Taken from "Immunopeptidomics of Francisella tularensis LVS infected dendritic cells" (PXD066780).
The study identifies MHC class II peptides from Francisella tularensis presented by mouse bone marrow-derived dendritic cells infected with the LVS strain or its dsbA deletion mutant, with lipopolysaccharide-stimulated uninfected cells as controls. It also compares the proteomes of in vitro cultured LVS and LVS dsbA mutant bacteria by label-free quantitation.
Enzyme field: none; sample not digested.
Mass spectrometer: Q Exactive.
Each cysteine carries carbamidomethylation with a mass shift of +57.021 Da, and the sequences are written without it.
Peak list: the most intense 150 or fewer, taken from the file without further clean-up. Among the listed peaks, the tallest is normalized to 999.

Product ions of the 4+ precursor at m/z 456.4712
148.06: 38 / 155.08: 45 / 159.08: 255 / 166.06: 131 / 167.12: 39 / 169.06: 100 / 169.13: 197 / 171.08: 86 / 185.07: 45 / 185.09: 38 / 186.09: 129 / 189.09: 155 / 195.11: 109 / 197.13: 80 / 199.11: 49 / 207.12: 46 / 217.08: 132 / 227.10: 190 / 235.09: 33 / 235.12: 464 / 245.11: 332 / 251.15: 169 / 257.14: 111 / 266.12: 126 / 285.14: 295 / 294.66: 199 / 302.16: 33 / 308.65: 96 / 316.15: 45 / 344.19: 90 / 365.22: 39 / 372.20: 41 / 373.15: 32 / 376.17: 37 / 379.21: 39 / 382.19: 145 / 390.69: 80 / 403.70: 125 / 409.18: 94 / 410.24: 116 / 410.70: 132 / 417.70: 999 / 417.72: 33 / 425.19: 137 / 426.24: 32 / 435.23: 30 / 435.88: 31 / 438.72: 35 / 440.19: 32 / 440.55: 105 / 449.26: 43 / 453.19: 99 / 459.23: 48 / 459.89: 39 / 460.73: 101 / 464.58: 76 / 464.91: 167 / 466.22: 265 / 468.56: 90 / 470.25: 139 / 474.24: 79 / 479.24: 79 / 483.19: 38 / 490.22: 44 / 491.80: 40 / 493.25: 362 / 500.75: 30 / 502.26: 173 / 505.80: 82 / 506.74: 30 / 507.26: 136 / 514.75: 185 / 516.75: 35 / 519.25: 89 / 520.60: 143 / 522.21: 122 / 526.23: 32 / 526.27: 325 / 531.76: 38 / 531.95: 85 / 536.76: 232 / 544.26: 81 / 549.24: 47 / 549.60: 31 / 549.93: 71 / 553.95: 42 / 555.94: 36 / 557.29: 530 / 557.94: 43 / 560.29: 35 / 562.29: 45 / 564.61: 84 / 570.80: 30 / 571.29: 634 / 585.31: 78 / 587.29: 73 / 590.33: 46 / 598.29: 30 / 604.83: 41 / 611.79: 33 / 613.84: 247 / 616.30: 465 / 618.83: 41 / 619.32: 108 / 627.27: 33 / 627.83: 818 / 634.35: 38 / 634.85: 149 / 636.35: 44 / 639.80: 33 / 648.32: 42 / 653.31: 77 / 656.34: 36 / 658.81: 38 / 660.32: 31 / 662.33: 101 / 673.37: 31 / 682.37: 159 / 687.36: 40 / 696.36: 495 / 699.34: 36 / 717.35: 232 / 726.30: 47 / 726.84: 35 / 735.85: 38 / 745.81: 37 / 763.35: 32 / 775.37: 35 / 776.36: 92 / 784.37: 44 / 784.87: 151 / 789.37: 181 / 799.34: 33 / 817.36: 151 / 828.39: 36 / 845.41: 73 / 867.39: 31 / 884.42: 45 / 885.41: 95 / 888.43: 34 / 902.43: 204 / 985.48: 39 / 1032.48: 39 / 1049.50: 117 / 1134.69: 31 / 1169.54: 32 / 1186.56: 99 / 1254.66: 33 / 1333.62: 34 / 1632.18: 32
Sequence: SAPPHFHFGQTNRTPE
Probability: 0.99
Could also be: none in contention
PTMs: none | Explained intensity: 17% | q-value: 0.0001 | Taxon: Mus musculus | Measured neutral mass: 1821.856 Da | Order not shown by the fragments: S1-A2, R13-T14
Ion assignments: 148.06 y1 +E, 245.11 y2 +P, 502.26 y4 +RT, 616.30 y5 +N, 308.65 y5²⁺, 717.35 y6 +T, 845.41 y7 +Q, 902.43 y8 +G, 1049.50 y9 +F, 1186.56 y10 +H, 1333.62 y11 +F, 735.85 y12²⁺ +H, 784.37 y13²⁺ +P, 159.08 b2 +SA, 227.10 y2-H2O, 598.29 y5-H2O, 699.34 y6-H2O, 828.39 y7-NH3, 884.42 y8-H2O, 885.41 y8-NH3, 1032.48 y9-NH3, 516.75 y9-NH3²⁺, 1169.54 y10-NH3, 658.81 y11-NH3²⁺, 726.84 y12-H2O²⁺, 775.37 y13-H2O²⁺